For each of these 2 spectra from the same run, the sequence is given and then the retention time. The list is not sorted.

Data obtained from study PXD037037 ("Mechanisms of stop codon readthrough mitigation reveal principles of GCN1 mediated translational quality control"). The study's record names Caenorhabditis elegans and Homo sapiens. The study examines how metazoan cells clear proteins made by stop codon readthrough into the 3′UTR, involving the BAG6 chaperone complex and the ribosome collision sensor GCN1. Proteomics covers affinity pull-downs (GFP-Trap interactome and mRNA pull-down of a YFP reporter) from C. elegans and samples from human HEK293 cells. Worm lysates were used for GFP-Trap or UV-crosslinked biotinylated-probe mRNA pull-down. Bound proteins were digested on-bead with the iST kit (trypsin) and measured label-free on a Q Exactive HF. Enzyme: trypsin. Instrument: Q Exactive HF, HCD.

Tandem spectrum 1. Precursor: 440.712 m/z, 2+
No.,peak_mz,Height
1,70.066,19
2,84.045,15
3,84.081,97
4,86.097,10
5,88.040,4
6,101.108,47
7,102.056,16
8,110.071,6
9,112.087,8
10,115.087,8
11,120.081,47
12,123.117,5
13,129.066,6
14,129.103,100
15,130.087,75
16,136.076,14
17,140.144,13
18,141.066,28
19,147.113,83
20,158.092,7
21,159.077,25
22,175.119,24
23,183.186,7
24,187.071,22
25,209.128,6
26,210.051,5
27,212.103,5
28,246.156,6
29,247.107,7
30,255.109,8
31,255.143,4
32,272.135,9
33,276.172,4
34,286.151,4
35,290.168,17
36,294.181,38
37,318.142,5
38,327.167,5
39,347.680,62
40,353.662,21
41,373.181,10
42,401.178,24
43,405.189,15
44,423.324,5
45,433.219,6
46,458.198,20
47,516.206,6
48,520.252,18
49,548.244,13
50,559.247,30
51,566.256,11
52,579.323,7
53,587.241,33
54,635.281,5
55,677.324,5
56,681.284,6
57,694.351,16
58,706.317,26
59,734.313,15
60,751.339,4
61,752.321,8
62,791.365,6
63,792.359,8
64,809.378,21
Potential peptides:
  AN[+0.9840]DREFK (confidence 99%)
Fragment matches: 129.103 is y(1)-H2O, 84.081 is immonium K-NH3, 147.113 is y(1), 130.087 is y(1)-NH3, 347.680 is y(5) 2+, 101.108 is immonium K, 120.081 is immonium F, 294.181 is y(2), 587.241 is b(5), 559.247 is a(5), 706.317 is a(6), 159.077 is a(2), 401.178 is internal DRE, 187.071 is b(2), 809.378 is y(6), 458.198 is b(4), 290.168 is y(4) 2+, 694.351 is y(5), 102.056 is immonium E, 734.313 is b(6), 405.189 is y(6) 2+, 84.045 is immonium E-H2O, 548.244 is internal DREF, 272.135 is internal DR, 792.359 is y(6)-NH3, 112.087 is immonium R-NH3, 579.323 is y(4), 433.219 is internal REF, 791.365 is y(6)-H2O, 516.206 is internal N[+0.9840]DRE, 677.324 is y(5)-NH3, 88.040 is immonium D, 286.151 is internal RE, 276.172 is y(2)-H2O
Retention time: 10.2 min

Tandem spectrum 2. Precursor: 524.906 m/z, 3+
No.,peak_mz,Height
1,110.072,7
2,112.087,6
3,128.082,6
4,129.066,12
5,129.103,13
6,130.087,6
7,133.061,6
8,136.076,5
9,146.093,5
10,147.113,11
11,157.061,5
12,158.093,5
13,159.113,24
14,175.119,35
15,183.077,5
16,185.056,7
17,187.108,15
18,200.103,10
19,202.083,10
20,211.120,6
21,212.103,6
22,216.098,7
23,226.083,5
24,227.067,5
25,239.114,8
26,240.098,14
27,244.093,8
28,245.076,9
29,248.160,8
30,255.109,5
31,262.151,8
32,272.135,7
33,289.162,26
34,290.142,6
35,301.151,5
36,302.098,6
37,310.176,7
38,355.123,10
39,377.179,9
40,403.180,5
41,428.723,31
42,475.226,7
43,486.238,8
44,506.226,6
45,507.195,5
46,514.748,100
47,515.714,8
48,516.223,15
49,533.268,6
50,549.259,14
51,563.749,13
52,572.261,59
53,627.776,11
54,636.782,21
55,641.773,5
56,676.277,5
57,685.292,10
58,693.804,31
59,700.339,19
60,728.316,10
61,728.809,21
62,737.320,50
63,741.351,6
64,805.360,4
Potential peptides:
  VSNEN[+0.9840]GDRPQGENR (confidence 99%)
Fragment matches: 514.748 is y(9) 2+, 572.261 is y(10) 2+, 737.320 is y(13) 2+, 175.119 is y(1), 428.723 is y(7) 2+, 693.804 is y(12) 2+, 289.162 is y(2), 159.113 is a(2), 728.809 is y(13)-NH3 2+, 636.782 is y(11) 2+, 700.339 is y(6), 187.108 is b(2), 563.749 is y(10)-NH3 2+, 627.776 is y(11)-H2O 2+, 728.316 is y(13)-H2O 2+, 685.292 is y(12)-NH3 2+, 202.083 is internal SN, 245.076 is internal EN[+0.9840], 244.093 is internal NE, 486.238 is y(8) 2+, 475.226 is y(4), 272.135 is y(2)-NH3, 216.098 is internal NE-CO, 112.087 is immonium R-NH3, 302.098 is internal EN[+0.9840]G, 158.093 is y(1)-NH3, 301.151 is b(3), 227.067 is internal EN[+0.9840]-H2O, 226.083 is internal NE-H2O
Retention time: 10.9 min